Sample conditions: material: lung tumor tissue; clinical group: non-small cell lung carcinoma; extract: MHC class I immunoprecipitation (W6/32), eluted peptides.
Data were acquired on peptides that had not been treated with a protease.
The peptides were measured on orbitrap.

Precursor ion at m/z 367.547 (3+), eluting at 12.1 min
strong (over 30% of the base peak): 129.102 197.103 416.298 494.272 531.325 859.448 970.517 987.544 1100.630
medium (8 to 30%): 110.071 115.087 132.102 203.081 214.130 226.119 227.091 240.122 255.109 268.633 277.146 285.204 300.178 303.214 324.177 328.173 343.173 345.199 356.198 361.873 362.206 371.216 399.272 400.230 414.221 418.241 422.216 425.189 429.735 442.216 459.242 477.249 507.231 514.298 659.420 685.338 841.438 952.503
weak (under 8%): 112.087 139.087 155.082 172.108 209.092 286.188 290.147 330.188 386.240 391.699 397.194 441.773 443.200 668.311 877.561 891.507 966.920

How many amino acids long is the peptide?
A total of 9 residues.

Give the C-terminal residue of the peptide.
It is leucine or isoleucine (L/I).

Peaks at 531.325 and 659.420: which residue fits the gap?
The gap is 128.095, which matches lysine (K), residue mass 128.095.

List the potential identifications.
1. GRNNKDRKL - secure

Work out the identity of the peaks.
531.33 (y4), 1100.63 (prec), 197.10 (b2-NH3), 416.30 (y3), 952.50 (b8-NH3), 442.22 (b4), 328.17 (b3), 841.44 (b7), 685.34 (b6), 132.10 (y1), 214.13 (b2), 400.23 (internal KDR), 514.30 (y4-NH3), 300.18 (a3), 659.42 (y5), 277.15 (b5-NH3^2+), 425.19 (b4-NH3), 343.17 (b6^2+), 399.27 (y3-NH3), 414.22 (a4), 361.87 (prec-NH3^3+), 668.31 (b6-NH3), 112.09 (immonium R-NH3)

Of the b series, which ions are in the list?
b2, b3, b4, b6 and b7.

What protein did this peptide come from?
THAP domain-containing protein 5 (THAP5, Q7Z6K1), residues 15 to 23.

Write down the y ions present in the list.
y1, y3, y4 and y5.